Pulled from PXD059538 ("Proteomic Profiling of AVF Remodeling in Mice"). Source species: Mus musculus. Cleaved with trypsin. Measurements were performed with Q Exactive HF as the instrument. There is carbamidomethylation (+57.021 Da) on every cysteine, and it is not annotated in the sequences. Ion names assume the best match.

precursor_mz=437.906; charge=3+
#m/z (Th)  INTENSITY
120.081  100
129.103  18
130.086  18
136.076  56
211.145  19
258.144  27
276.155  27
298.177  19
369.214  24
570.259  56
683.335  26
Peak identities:
* 276.155 = y2+ +EK
* 570.259 = y4+ +YM
* 683.335 = y5+ +L
* 211.145 = b2+ +LP
* 298.177 = b3+ +S
* 129.103 = y1-H2O+
* 130.086 = y1-NH3+
* 258.144 = y2-H2O+
* 369.214 = internal-PSLA
* 120.081 = F immonium
* 136.076 = Y immonium
Possible sequences: {"LPSLAFLYMEK": "99%"}
Modified residues: none
Molecular formula: C63H98N12O16S
Calculated mass: 1310.6944 Da
Species: Mus musculus
Stretches of unproven order: L1-P2, L4-F6, Y8-M9, E10-K11